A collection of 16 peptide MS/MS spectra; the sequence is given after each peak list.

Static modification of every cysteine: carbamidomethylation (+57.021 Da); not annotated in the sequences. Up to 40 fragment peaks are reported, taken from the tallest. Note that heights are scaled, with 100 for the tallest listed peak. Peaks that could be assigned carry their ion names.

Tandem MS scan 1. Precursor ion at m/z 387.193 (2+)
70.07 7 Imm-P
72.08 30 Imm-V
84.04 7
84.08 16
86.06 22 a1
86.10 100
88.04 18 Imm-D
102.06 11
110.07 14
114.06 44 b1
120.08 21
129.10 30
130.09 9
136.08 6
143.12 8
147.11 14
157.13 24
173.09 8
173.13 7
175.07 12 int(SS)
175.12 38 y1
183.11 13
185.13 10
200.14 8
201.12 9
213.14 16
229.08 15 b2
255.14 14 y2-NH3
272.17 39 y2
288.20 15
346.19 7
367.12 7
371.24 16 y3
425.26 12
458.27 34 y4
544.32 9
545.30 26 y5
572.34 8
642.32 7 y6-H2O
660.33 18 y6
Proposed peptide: [Acetyl]-ADSSVPR
Confidence: 99%

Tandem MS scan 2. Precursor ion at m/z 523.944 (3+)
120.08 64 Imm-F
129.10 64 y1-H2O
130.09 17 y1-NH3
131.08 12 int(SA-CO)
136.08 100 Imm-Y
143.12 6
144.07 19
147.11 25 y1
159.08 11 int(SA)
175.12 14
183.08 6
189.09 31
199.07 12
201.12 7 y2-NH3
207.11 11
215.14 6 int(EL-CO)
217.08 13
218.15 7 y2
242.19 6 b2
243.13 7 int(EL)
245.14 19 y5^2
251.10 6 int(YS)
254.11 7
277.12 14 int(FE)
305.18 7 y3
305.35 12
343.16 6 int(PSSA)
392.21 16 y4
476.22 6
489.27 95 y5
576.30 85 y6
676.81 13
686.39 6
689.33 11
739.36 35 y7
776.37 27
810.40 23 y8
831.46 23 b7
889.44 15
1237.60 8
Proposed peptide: LKELFEAYSPSSAK
Confidence: 99%

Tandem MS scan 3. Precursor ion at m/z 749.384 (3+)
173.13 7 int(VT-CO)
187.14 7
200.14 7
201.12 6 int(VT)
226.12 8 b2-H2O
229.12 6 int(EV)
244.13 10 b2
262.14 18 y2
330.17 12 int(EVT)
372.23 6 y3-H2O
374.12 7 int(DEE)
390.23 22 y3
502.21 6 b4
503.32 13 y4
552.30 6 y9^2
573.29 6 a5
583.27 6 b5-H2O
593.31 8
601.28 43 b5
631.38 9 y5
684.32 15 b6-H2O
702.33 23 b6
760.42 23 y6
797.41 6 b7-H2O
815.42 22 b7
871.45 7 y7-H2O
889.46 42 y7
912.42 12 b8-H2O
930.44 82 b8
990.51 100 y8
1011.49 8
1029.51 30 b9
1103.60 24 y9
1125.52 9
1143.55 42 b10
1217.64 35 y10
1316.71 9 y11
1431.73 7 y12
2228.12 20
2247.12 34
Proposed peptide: KDEEVTLDVNLTEEQIKDK
Confidence: 99%

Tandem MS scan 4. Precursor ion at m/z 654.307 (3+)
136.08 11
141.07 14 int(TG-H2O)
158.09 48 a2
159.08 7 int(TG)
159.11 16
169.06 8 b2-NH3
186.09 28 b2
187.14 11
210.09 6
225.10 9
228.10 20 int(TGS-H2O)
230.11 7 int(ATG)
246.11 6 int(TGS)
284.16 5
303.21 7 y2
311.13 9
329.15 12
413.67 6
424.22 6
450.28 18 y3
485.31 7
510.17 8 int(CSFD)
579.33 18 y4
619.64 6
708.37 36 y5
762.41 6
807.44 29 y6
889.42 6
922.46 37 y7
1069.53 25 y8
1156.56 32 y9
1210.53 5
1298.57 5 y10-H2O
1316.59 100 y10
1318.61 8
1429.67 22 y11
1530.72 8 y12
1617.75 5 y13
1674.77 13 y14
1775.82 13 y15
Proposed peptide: NATGSTICSFDVEEFRK
Confidence: 99%

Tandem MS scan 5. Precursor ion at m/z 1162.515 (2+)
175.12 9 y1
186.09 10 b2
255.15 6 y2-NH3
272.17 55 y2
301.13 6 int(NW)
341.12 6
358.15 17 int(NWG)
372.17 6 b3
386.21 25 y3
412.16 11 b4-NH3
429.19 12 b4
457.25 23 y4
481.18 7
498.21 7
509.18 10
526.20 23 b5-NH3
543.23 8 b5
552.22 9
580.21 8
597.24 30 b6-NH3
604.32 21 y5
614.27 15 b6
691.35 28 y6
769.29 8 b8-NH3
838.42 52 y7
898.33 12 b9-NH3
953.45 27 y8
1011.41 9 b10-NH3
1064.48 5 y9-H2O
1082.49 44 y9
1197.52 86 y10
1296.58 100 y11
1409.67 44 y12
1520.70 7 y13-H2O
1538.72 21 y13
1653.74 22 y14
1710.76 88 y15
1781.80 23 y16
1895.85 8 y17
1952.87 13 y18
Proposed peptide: ANWGNAGDEIVDEDFSFANPR
Confidence: 99%

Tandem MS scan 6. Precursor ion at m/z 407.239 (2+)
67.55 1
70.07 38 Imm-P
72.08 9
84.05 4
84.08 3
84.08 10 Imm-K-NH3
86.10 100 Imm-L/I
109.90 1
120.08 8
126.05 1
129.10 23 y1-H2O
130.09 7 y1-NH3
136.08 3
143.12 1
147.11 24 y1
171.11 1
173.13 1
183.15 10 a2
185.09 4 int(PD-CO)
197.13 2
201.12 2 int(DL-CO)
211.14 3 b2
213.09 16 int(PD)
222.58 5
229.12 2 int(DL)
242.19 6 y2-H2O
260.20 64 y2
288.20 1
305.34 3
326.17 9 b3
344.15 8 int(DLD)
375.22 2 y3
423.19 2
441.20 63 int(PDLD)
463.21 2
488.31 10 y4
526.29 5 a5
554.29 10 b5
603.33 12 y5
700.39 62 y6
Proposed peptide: LPDLDIK
Confidence: 99%

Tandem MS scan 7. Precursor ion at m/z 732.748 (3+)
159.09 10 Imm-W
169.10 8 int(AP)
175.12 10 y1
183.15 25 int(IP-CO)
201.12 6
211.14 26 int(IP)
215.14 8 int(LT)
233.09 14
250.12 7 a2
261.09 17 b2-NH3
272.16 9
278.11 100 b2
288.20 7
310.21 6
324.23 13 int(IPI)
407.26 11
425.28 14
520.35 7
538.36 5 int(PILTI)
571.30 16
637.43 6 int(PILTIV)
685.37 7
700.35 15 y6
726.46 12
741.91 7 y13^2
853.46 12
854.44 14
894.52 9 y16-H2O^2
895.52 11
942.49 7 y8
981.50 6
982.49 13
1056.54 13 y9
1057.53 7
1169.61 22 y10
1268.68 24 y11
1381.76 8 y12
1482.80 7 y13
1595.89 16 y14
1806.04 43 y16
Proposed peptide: YNIPILTIVLNNKGWNAPR
Confidence: 99%

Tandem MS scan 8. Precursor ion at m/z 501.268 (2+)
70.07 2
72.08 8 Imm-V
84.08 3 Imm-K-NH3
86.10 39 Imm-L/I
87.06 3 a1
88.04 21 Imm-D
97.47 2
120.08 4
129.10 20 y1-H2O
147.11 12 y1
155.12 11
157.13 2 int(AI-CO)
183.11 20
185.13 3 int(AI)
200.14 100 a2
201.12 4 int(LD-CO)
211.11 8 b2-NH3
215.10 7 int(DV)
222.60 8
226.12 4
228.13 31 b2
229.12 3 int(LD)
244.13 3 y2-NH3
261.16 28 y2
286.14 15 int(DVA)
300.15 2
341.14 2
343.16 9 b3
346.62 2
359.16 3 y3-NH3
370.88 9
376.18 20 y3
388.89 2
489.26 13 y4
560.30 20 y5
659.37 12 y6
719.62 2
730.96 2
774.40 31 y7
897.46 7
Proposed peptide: NLDVAIDNK
Confidence: 99%

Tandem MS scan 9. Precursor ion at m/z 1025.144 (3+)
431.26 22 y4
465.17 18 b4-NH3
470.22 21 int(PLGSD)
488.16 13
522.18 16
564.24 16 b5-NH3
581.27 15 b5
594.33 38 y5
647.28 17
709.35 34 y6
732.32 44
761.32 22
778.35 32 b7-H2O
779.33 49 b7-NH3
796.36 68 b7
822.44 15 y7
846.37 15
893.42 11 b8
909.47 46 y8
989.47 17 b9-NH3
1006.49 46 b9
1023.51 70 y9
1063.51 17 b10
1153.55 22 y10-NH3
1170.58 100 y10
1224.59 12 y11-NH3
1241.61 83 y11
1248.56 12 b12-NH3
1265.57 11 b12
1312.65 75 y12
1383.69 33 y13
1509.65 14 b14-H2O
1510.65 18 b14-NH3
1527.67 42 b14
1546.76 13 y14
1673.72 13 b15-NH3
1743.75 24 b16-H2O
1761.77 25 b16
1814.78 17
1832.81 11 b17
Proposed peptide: QHTDVTNPLGSDFDYAAAFNSLDYNAVK
Confidence: 99%

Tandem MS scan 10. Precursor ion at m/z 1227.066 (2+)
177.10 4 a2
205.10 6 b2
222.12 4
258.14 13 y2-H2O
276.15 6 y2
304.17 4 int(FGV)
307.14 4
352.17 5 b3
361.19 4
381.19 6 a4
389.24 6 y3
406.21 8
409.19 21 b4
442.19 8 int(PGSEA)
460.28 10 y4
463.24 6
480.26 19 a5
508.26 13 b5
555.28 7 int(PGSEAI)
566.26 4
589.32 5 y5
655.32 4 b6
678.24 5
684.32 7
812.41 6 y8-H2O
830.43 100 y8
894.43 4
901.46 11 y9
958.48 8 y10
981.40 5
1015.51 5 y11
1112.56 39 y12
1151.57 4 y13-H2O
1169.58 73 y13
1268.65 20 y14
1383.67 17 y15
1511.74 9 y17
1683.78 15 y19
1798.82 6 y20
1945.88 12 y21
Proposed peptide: GFFGVFDGDGADVGPGGAPGSEAIEK
Confidence: 99%

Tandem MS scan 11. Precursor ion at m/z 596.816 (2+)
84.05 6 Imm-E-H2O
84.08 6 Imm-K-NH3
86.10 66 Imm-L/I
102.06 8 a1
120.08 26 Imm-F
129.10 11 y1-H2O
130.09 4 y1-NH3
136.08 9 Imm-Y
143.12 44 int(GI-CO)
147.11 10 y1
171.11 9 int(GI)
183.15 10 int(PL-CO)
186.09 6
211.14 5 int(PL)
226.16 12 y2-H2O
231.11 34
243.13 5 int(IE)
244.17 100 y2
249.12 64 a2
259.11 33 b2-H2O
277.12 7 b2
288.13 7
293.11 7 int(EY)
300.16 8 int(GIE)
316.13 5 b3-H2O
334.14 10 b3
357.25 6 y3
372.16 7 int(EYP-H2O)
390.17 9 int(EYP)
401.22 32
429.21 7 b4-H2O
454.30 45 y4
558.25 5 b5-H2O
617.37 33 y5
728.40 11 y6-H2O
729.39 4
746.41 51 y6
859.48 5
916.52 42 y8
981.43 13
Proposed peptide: EFGIEYPLPK
Confidence: 99%

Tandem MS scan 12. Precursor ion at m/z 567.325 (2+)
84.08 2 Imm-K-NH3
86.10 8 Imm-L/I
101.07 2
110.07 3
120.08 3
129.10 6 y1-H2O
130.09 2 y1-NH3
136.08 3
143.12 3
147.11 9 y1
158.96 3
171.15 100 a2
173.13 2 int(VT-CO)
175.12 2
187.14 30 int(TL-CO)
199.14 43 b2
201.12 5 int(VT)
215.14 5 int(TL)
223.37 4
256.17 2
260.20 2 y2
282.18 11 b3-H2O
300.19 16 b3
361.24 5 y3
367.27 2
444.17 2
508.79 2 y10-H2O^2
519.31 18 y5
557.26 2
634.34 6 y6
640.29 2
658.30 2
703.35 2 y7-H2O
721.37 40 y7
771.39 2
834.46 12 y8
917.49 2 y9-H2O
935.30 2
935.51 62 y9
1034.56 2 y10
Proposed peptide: VVTLSDGTTIK
Confidence: 99%

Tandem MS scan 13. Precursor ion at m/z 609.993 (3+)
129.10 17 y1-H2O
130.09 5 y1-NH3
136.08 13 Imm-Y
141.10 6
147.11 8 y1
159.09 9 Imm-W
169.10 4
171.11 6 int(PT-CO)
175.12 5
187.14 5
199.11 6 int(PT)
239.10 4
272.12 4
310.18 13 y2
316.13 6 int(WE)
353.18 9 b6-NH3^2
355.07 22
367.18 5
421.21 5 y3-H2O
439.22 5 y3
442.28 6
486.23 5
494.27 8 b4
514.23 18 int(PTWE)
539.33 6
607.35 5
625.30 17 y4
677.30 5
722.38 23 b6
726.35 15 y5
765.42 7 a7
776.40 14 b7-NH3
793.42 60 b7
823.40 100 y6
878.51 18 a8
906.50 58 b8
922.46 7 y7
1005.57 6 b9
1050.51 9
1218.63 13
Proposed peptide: KEVHLDALVPTWEYK
Confidence: 99%

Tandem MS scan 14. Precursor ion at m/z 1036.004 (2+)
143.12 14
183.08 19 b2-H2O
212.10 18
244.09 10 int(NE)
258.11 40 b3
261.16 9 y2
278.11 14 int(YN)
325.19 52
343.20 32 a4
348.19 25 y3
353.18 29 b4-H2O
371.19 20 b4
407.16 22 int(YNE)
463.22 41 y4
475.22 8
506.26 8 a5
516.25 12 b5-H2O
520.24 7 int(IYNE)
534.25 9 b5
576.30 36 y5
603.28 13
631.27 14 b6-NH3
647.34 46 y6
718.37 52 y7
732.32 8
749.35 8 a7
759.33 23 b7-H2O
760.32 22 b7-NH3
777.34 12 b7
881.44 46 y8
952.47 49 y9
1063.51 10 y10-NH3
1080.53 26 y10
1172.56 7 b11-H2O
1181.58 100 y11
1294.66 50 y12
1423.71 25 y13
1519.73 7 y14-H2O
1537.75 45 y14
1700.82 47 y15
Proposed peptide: EAGIYNEITQAYAALDSNK
Confidence: 99%

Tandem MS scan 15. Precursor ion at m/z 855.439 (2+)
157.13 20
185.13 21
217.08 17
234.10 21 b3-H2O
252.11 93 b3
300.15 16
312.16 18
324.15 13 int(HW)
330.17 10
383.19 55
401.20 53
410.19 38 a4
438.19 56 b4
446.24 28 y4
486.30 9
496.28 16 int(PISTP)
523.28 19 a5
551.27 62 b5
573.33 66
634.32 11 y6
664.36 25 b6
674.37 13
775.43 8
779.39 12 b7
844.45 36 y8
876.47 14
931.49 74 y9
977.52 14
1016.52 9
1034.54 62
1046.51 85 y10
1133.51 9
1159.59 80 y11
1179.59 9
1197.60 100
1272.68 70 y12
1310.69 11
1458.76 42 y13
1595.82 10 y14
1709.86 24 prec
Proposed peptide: GGHWLIDSPISTPSSR
Confidence: 90%

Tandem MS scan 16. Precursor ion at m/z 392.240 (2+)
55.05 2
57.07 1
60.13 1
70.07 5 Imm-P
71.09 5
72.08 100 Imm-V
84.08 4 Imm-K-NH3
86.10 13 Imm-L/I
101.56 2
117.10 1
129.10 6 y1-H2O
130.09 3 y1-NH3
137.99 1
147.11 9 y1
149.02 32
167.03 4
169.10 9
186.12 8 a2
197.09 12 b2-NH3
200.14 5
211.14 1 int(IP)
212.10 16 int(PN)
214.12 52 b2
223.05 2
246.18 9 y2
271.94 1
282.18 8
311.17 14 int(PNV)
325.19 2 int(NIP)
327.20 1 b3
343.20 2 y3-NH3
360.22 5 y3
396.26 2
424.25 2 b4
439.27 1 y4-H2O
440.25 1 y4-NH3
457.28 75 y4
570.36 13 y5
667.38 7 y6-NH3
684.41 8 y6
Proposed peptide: VNIPNVK
Confidence: 99%

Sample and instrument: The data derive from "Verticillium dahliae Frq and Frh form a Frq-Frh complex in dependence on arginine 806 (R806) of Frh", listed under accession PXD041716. Sample origin: Verticillium dahliae JR2. Cleavage enzyme: trypsin. Spectra were acquired on Q Exactive HF. The software merged each recognised isotope cluster into one peak at charge 1.